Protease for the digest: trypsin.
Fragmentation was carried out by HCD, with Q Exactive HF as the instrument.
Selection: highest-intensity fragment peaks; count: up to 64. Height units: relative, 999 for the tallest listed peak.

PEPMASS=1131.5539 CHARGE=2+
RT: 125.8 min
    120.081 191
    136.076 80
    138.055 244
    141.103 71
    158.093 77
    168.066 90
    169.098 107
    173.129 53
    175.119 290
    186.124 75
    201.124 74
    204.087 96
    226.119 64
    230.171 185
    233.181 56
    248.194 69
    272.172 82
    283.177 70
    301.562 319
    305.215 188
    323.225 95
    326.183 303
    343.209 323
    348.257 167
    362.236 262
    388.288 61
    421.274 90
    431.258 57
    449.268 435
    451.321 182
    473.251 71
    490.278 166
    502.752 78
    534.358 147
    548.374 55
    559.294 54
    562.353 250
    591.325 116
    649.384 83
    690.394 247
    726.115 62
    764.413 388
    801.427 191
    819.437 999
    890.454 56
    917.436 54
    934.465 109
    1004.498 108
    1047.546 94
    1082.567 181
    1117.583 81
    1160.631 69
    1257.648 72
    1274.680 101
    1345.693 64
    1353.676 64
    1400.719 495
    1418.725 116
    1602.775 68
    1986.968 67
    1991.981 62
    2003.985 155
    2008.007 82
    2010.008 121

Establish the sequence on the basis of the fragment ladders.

Precursor m/z 1131.5539, charge 2+, neutral mass 2261.093 Da.

y-ion ladder, read starting at the C-terminus, from H2O plus a proton (19.018):
y1 175.119: +156.101 = R
y3 343.209: +168.090 = a gap that could be A + P
y4 490.278: +147.069 = F
y5 591.325: +101.047 = T
y6 690.394: +99.069 = V
y7 819.437: +129.043 = E
y8 934.465: +115.028 = D
y9 1047.546: +113.081 = L/I
y10 1160.631: +113.085 = L/I
y11 1274.680: +114.049 = N
From the end of the y ladder to the whole peptide (MH+): 987.42 = a gap, not read here

Take a proton (1.007) as the start and read the b series from the N-terminus:
b1 362.236: +361.229 = G with the terminal +304.21
b2 449.268: +87.032 = S
b3 562.353: +113.085 = L/I
b4 649.384: +87.031 = S
b5 764.413: +115.029 = D

The complement of y 1274.680 lies 224.01 from b 764.413: a gap, not read here

The steps fix [+304.2071]-GSLSD[224.01]NLLDEVTF[168.090]R, where a mass stands for residues that they leave open. Any L could be I.

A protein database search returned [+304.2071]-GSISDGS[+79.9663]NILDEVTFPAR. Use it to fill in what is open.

GS[+79.9663] weighs 224.020, for the gap of 224.01.
PA weighs 168.090, for the gap of 168.090.
The whole peptide comes to 2261.090 Da, against 2261.093 measured.

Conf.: 99%
Interpreted peaks:
- 120.081: imm. F
- 141.103: internal PA-CO
- 158.093: y1-NH3
- 169.098: internal PA
- 173.129: internal SI-CO
- 175.119: y1
- 201.124: internal SI
- 305.215: tag ion
- 326.183: y3-NH3
- 343.209: y3
- 362.236: b1
- 421.274: a2
- 431.258: b2-H2O
- 449.268: b2
- 473.251: y4-NH3
- 490.278: y4
- 534.358: a3
- 562.353: b3
- 591.325: y5
- 649.384: b4
- 690.394: y6
- 764.413: b5
- 801.427: y7-H2O
- 819.437: y7
- 890.454: b7-H3PO4
- 917.436: y8-NH3
- 934.465: y8
- 1004.498: b8-H3PO4
- 1047.546: y9
- 1082.567: prec-H3PO4^2
- 1117.583: b9-H3PO4
- 1160.631: y10
- 1257.648: y11-NH3
- 1274.680: y11
- 1345.693: b11-H3PO4
- 1400.719: y13-H3PO4
- 1602.775: y15-H3PO4